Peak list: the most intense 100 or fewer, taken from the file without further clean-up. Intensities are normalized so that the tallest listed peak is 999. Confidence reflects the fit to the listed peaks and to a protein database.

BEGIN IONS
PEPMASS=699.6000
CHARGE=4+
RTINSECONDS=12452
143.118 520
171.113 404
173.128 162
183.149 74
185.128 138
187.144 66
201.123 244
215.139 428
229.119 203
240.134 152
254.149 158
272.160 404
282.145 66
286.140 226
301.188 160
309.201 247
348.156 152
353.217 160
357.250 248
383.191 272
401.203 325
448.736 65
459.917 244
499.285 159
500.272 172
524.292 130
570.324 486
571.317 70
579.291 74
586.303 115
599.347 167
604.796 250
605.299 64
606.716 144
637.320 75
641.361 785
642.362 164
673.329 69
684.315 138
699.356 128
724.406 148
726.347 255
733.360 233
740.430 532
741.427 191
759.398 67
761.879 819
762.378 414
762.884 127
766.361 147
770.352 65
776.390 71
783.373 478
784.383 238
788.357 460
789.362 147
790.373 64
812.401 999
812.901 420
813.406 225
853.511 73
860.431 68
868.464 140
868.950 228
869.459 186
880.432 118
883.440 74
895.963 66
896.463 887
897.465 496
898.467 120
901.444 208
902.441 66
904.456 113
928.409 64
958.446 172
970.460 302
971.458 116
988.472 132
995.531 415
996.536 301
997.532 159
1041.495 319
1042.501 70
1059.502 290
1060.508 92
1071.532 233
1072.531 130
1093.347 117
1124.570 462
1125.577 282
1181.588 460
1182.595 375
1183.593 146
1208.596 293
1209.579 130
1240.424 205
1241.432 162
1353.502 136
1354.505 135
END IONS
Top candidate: SLTHFSDISALTGGTVHLDEDQNPIK
Certainty: 0.99
Alternatives: nothing close
Precursor error: -2.3 ppm
Intensity explained: 41%
Bond coverage: 16 of 25
From protein: Neuroguidin (NGDN, Q8NEJ9)
Location: 271-296
Order not shown by the fragments: S1-L2, T3-F5, G14-V16, D19-E20, Q22-N23, P24-K26
Annotation: y15^2 812.40, y14^2 761.88, b7 788.36, y15^2+i 812.90, y19-H2O^2 995.53, y14^2+i 762.38, int. ISA 272.16, b20^2 1041.50, b9-H2O 970.46, y10 1208.60, b10 1059.50, y10^2 604.80, y3 357.25, b2 201.12, y9 1071.53, y13^2 733.36, y16^2 868.95, y15^2+2i 813.41, b8 901.44, y16^2+i 869.46, y8 958.45, y5 599.35, a2 173.13, int. ISA-H2O 254.15, b7+i 789.36, b9 988.47, y9+i 1072.53, y14^2+2i 762.88, b9-H2O+i 971.46, b5 586.30, y17^2 904.46, b10+i 1060.51, b12^2 637.32, b8-H2O 883.44, b6 673.33, y16-NH3^2 860.43, b8+i 902.44, y17-NH3^2 895.96, b7-H2O 770.35, y10^2+i 605.30

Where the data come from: The analysed material came from Homo sapiens. The sample: strain: U2OS; material: whole cell lysate; method: SILAC (light vs heavy arginine), Q Exactive Top10 DDA. MS/MS fragmentation: HCD.